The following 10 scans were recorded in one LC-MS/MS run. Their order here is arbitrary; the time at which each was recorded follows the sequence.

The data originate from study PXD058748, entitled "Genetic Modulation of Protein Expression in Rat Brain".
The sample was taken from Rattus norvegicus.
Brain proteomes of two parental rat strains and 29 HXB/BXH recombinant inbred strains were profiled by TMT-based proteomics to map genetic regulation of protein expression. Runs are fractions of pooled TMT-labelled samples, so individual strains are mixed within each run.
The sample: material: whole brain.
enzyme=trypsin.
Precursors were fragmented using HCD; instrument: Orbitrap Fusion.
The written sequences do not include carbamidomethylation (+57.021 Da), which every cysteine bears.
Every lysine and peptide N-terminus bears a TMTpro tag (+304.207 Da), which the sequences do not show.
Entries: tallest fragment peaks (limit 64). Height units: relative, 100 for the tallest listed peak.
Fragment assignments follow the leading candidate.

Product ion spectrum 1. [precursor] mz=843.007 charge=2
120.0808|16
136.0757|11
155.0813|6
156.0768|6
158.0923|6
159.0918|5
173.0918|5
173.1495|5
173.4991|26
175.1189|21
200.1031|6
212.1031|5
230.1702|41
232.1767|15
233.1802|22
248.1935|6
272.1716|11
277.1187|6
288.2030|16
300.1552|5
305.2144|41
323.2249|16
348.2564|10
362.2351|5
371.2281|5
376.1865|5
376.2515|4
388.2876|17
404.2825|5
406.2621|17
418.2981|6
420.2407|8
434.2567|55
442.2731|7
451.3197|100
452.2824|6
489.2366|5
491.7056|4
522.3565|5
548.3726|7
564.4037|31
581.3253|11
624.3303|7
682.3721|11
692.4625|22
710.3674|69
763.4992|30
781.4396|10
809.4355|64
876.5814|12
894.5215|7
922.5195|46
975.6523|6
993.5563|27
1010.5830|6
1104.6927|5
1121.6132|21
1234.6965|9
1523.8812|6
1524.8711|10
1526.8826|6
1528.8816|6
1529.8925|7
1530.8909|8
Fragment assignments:
451.3197	y1 +K
564.4037	y2 +I
692.4625	y3 +Q
763.4992	y4 +A
876.5814	y5 +I
975.6523	y6 +V
1104.6927	y7 +E
434.2567	b1 +E
581.3253	b2 +F
710.3674	b3 +E
809.4355	b4 +V
922.5195	b5 +I
993.5563	b6 +A
1121.6132	b7 +Q
1234.6965	b8 +I
406.2621	a1
682.3721	a3
781.4396	a4
894.5215	a5
200.1031	internal AQ
277.1187	internal FE
376.1865	internal FEV
120.0808	immonium F
305.2144	intact tag
Match: EFEVIAQIK (confidence 99%)
Elution time: 87.0 minutes

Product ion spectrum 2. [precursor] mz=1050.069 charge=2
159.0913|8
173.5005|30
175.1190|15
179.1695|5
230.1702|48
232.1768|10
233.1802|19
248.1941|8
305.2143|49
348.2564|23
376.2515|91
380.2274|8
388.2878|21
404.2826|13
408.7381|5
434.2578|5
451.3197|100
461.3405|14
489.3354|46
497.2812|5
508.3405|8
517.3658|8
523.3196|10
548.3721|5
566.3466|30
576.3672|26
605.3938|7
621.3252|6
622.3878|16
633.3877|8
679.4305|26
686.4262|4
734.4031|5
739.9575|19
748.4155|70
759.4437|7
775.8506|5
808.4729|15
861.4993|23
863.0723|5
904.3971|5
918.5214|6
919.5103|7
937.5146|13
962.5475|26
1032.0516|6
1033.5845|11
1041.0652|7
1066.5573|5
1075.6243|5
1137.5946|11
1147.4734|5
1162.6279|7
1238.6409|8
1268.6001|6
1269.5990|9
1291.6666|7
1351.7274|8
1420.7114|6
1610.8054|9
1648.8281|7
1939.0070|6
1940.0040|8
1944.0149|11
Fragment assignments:
451.3197	y1 +K
566.3466	y2 +D
679.4305	y3 +L
808.4729	y4 +E
937.5146	y5 +E
1066.5573	y6 +E
1137.5946	y7 +A
1238.6409	y8 +T
1351.7274	y9 +L
1610.8054	y12 +SGD
376.2515	b1 +A
489.3354	b2 +I
576.3672	b3 +S
633.3877	b4 +G
748.4155	b5 +D
861.4993	b6 +L
962.5475	b7 +T
1033.5845	b8 +A
1162.6279	b9 +E
1291.6666	b10 +E
1420.7114	b11 +E
1648.8281	b13 +LD
919.5103	y5-H2O
348.2564	a1
461.3405	a2
548.3721	a3
605.3938	a4
1041.0652	precursor-H2O++
305.2143	intact tag
Match: AISGDLTAEEELDK (confidence 99%)
Elution time: 65.5 minutes

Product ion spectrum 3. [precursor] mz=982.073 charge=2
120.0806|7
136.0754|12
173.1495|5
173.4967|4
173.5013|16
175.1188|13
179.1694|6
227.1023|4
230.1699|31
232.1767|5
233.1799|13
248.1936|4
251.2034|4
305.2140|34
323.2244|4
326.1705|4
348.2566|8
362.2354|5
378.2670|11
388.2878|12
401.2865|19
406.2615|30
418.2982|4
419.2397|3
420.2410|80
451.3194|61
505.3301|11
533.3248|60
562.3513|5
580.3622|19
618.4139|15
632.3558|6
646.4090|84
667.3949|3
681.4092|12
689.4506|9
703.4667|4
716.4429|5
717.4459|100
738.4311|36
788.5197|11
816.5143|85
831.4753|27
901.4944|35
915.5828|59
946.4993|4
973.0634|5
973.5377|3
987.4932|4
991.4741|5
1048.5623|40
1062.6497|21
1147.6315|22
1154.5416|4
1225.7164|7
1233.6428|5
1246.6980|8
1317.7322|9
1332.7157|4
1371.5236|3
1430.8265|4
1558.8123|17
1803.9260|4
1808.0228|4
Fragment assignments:
451.3194	y1 +K
580.3622	y2 +E
681.4092	y3 +T
738.4311	y4 +G
901.4944	y5 +Y
1048.5623	y6 +F
1147.6315	y7 +V
1246.6980	y8 +V
1317.7322	y9 +A
1430.8265	y10 +L
420.2410	b1 +D
533.3248	b2 +L
646.4090	b3 +L
717.4459	b4 +A
816.5143	b5 +V
915.5828	b6 +V
1062.6497	b7 +F
1225.7164	b8 +Y
562.3513	y2-H2O
505.3301	a2
618.4139	a3
689.4506	a4
788.5197	a5
973.0634	precursor-H2O++
120.0806	immonium F
136.0754	immonium Y
305.2140	intact tag
Match: DLLAVVFYGTEK (confidence 99%)
Probably co-isolated: TPEVSTVDAMLDLIR (2+, m/z 982.54): y1 175.1188, y3 401.2865, b3 632.3558, y7 831.4753, y8 946.4993, y11 1233.6428, y12 1332.7157, y14 1558.8123
Elution time: 98.1 minutes

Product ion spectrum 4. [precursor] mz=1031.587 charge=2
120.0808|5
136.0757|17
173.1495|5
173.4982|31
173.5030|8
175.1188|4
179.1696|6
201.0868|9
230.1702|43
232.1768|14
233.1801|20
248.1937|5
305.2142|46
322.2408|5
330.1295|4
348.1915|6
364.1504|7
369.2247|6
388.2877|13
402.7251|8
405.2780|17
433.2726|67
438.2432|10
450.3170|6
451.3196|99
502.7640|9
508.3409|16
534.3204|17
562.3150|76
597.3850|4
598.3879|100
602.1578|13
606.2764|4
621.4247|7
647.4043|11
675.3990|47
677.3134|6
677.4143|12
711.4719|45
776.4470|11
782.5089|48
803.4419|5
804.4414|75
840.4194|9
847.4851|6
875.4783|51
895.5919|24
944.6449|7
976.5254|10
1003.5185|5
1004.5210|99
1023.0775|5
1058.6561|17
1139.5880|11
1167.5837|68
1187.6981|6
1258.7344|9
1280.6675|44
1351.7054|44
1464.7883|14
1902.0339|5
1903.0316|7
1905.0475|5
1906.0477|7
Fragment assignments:
451.3196	y1 +K
598.3879	y2 +F
711.4719	y3 +I
782.5089	y4 +A
895.5919	y5 +L
1058.6561	y6 +Y
1187.6981	y7 +E
1258.7344	y8 +A
433.2726	b1 +Q
562.3150	b2 +E
675.3990	b3 +L
804.4414	b4 +E
875.4783	b5 +A
1004.5210	b6 +E
1167.5837	b7 +Y
1280.6675	b8 +L
1351.7054	b9 +A
1464.7883	b10 +I
405.2780	a1
534.3204	a2
647.4043	a3
776.4470	a4
847.4851	a5
976.5254	a6
1139.5880	a7
1023.0775	precursor-NH3++
201.0868	internal EA
330.1295	internal EAE
348.1915	internal YLA
364.1504	internal AEY
120.0808	immonium F
136.0757	immonium Y
305.2142	intact tag
Match: QELEAEYLAIFK (confidence 99%)
Elution time: 95.7 minutes

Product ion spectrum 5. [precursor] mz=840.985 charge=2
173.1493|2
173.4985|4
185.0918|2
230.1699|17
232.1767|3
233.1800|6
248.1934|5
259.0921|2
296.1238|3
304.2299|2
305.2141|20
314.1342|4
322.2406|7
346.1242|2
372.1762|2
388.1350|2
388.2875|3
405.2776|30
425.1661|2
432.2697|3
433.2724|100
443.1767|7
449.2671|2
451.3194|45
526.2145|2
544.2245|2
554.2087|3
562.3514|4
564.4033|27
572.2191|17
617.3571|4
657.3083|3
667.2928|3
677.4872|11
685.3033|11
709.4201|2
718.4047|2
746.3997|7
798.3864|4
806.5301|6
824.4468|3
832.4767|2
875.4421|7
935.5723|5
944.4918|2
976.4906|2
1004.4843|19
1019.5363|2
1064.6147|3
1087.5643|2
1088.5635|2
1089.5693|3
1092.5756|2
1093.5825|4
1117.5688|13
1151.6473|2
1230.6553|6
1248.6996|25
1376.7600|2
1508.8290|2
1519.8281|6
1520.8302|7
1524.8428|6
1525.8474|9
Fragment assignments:
451.3194	y1 +K
564.4033	y2 +I
677.4872	y3 +I
806.5301	y4 +E
935.5723	y5 +E
1064.6147	y6 +E
1151.6473	y7 +S
1248.6996	y8 +P
433.2724	b1 +Q
617.3571	b3 +PS
746.3997	b4 +E
875.4421	b5 +E
1004.4843	b6 +E
1117.5688	b7 +I
1230.6553	b8 +I
405.2776	a1
718.4047	a4
976.4906	a6
1089.5693	a7
832.4767	precursor-NH3++
185.0918	internal PS
259.0921	internal EE
296.1238	internal PSE-H2O
314.1342	internal PSE
346.1242	internal SEE
372.1762	internal EEI
388.1350	internal EEE
443.1767	internal PSEE
572.2191	internal PSEEE
685.3033	internal PSEEEI
305.2141	intact tag
Match: QPSEEEIIK (confidence 99%)
Elution time: 42.2 minutes

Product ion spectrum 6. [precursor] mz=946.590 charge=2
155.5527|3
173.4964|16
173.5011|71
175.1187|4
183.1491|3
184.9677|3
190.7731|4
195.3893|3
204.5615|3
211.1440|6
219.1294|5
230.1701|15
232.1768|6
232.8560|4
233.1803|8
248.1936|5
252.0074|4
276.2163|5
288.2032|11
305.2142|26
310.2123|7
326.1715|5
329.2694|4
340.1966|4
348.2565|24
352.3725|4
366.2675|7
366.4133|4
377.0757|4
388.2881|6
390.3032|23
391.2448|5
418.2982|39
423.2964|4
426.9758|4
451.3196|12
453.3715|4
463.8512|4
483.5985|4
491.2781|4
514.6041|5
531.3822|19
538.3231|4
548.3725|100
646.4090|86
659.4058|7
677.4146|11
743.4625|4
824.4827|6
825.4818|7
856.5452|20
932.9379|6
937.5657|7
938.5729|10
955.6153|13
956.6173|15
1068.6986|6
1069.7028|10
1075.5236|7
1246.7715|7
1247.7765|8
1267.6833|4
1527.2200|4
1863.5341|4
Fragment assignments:
451.3196	y1 +K
548.3725	y2 +P
677.4146	y3 +E
824.4827	y4 +F
937.5657	y5 +L
1246.7715	y8 +PLV
418.2982	b1 +L
531.3822	b2 +L
646.4090	b3 +D
743.4625	b4 +P
856.5452	b5 +L
955.6153	b6 +V
1068.6986	b7 +L
659.4058	y3-H2O
390.3032	a1
183.1491	internal PL-CO
211.1440	internal PL
310.2123	internal PLV
326.1715	internal LDP
423.2964	internal PLVL
305.2142	intact tag
956.6173	b6 M+1
1247.7765	y8 M+1
Match: LLDPLVLFEPK (confidence 99%)
Elution time: 101.0 minutes

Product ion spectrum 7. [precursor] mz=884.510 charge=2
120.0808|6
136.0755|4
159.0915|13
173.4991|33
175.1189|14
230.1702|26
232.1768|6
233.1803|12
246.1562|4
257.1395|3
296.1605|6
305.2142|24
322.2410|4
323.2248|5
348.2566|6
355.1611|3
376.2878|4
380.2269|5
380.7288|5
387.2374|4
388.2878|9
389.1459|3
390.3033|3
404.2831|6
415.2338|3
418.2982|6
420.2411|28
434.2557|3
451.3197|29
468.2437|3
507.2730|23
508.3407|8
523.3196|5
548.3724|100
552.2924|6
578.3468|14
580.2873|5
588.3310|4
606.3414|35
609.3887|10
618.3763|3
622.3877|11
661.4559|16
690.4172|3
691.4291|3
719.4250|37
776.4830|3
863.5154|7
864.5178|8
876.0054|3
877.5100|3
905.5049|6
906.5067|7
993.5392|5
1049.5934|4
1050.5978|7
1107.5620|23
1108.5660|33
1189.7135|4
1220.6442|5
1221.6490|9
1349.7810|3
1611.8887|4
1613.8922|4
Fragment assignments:
451.3197	y1 +K
548.3724	y2 +P
661.4559	y3 +I
776.4830	y4 +D
863.5154	y5 +S
1049.5934	y6 +W
420.2411	b1 +D
507.2730	b2 +S
606.3414	b3 +V
719.4250	b4 +L
905.5049	b5 +W
1107.5620	b7 +SD
1220.6442	b8 +I
588.3310	b3-H2O
578.3468	a3
691.4291	a4
877.5100	a5
389.1459	internal WSD
159.0915	immonium W
305.2142	intact tag
906.5067	b5 M+1
Match: DSVLWSDIPK (confidence 99%)
Elution time: 83.7 minutes

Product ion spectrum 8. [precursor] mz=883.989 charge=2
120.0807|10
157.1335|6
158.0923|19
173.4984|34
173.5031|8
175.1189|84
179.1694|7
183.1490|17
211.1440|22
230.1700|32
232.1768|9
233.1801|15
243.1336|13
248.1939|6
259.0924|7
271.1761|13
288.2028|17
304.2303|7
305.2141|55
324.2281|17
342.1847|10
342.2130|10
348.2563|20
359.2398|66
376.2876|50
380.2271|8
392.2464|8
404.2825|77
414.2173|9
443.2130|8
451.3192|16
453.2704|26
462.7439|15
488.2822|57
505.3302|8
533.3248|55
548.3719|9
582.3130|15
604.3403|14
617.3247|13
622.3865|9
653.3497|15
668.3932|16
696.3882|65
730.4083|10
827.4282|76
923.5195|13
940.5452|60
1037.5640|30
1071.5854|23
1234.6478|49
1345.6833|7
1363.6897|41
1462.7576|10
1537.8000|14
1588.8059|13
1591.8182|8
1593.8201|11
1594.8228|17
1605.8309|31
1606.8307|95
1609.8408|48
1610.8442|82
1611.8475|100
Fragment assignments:
175.1189	y1 +R
288.2028	y2 +L
359.2398	y3 +A
488.2822	y4 +E
617.3247	y5 +E
730.4083	y6 +L
940.5452	y8 +PL
1071.5854	y9 +M
1234.6478	y10 +Y
1363.6897	y11 +E
404.2825	b1 +V
533.3248	b2 +E
696.3882	b3 +Y
827.4282	b4 +M
1037.5640	b6 +PL
158.0923	y1-NH3
271.1761	y2-NH3
342.2130	y3-NH3
923.5195	y8-NH3
1345.6833	y11-H2O
376.2876	a1
505.3302	a2
668.3932	a3
183.1490	internal PL-CO
211.1440	internal PL
243.1336	internal LE
259.0924	internal EE
324.2281	internal PLL
342.1847	internal MPL
443.2130	internal LEEA
453.2704	internal PLLE
582.3130	internal PLLEE
653.3497	internal PLLEEA
305.2141	intact tag
Match: VEYMPLLEEALR (confidence 99%)
Elution time: 96.3 minutes

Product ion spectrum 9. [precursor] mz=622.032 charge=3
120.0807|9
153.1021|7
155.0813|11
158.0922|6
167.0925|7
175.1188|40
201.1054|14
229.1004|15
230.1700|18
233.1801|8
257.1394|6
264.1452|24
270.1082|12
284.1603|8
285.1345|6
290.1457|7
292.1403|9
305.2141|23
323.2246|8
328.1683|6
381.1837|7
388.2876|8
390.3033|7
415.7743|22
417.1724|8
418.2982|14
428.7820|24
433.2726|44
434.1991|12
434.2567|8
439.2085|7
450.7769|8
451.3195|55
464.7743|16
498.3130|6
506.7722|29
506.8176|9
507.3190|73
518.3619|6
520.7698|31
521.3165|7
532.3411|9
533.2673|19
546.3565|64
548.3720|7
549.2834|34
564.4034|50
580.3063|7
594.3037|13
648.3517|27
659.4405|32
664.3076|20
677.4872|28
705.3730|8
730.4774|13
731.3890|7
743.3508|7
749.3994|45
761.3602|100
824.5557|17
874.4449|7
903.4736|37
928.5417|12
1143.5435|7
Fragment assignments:
451.3195	y1 +K
564.4034	y2 +L
677.4872	y3 +I
824.5557	y4 +F
434.2567	b1 +E
549.2834	b2 +D
648.3517	b3 +V
749.3994	b4 +T
903.4736	b6 +PG
520.7698	b7++ +H
594.3037	b8++ +F
731.3890	b4-H2O
292.1403	internal PGH
439.2085	internal PGHF
120.0807	immonium F
305.2141	intact tag
Match: EDVTPGHFILK (confidence 99%)
Elution time: 63.3 minutes

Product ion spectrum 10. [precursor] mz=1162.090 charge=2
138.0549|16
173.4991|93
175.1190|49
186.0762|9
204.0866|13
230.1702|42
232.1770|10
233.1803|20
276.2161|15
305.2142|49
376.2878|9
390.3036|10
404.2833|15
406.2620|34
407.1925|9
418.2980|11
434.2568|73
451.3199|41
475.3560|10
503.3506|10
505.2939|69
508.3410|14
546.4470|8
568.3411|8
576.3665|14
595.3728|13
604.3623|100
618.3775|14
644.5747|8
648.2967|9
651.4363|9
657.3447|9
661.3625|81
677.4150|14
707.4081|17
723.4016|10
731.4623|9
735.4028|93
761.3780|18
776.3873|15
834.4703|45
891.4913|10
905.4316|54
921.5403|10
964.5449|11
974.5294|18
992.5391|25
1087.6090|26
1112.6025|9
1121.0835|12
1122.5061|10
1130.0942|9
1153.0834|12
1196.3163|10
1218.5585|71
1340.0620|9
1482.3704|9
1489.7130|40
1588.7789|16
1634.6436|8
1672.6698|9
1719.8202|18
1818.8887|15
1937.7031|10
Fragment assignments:
175.1190	y1 +R
661.3625	y6
776.3873	y7 +D
905.4316	y8 +E
1218.5585	y11 +PTD
1489.7130	y14 +GTI
1588.7789	y15 +V
1719.8202	y16 +M
1818.8887	y17 +V
434.2568	b1 +E
505.2939	b2 +A
604.3623	b3 +V
735.4028	b4 +M
834.4703	b5 +V
891.4913	b6 +G
992.5391	b7 +T
974.5294	b7-H2O
1087.6090	b8-H2O
406.2620	a1
576.3665	a3
707.4081	a4
964.5449	a7
1153.0834	precursor-H2O++
305.2142	intact tag
Match: EAVMVGTIPTDEDQASTVR (confidence 99%)
Elution time: 57.9 minutes